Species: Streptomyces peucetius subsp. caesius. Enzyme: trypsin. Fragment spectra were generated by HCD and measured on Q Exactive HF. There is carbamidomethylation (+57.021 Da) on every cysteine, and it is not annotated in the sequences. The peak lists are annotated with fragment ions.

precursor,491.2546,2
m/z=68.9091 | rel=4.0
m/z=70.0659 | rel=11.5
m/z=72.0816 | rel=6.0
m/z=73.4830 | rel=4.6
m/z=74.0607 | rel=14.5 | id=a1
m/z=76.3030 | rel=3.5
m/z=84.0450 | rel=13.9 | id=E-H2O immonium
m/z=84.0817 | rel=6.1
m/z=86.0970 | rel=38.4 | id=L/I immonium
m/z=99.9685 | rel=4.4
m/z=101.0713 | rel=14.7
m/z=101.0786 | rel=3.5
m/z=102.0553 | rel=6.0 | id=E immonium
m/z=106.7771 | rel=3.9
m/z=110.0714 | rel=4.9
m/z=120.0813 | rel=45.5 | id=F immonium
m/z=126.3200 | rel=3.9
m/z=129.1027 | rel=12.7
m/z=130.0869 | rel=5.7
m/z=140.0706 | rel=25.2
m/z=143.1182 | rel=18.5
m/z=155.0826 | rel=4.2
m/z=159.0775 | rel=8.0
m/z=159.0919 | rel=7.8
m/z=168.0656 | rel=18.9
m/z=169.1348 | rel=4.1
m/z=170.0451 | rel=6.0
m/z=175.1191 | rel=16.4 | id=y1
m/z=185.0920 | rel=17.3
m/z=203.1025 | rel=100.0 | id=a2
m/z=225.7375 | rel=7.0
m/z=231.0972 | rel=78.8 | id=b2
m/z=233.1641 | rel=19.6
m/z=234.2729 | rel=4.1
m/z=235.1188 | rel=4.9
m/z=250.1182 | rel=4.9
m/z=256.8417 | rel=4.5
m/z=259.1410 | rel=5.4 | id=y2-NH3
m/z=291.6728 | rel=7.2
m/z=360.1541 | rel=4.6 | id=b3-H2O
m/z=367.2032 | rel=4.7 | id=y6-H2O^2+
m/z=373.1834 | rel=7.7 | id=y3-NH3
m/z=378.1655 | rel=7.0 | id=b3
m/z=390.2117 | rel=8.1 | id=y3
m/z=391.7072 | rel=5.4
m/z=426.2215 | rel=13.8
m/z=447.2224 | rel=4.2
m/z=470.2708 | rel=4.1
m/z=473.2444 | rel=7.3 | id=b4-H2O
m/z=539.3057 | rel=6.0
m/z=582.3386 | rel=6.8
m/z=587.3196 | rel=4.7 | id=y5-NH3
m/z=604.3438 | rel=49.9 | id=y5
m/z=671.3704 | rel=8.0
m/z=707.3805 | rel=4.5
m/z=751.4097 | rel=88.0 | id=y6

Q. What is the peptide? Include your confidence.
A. TEFLTNTR
Estimated confidence: 98%
Close rivals: none in contention

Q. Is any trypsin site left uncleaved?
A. There are none.

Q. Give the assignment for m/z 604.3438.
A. m/z 604.3438: y5, the last 5 residues (LTNTR), charge 1+.